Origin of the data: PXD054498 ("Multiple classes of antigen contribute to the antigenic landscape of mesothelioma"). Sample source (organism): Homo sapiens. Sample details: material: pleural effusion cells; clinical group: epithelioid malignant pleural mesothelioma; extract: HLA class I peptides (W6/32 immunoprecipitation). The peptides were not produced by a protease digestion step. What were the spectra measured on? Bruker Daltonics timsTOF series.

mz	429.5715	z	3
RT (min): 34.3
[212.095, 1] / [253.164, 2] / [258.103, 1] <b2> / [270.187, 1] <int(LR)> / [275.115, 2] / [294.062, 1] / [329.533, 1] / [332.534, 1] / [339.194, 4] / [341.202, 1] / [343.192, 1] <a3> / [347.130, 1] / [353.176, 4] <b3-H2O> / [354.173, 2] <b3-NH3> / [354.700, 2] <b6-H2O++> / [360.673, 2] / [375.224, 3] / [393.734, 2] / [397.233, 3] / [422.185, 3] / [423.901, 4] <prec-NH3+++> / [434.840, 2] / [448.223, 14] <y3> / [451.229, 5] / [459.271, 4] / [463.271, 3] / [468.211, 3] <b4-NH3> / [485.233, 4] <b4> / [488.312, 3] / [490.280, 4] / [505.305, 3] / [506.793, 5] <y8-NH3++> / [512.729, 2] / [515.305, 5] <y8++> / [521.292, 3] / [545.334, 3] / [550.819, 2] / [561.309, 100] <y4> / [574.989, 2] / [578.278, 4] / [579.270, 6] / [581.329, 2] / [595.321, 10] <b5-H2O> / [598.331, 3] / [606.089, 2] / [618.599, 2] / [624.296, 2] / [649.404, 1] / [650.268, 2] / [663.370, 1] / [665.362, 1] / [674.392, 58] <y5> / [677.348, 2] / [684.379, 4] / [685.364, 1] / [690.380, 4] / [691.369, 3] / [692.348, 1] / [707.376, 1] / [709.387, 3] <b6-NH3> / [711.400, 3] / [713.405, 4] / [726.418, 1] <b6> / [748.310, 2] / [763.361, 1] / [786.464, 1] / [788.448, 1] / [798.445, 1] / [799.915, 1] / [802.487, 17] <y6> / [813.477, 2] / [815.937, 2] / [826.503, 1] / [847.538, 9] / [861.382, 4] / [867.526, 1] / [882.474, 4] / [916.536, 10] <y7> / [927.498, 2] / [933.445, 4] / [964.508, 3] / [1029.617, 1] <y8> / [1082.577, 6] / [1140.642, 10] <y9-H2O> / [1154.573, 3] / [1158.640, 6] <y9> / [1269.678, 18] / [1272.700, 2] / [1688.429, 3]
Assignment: QELNKILRSW
Est. probability: 90%
Modifications: none
Elemental formula: C58H95N17O16
Explained intensity: 59%
Bonds covered: 7 of 9
Protein match: Zinc finger MYM-type protein 2 (ZMYM2, Q9UBW7)
Taxon: Homo sapiens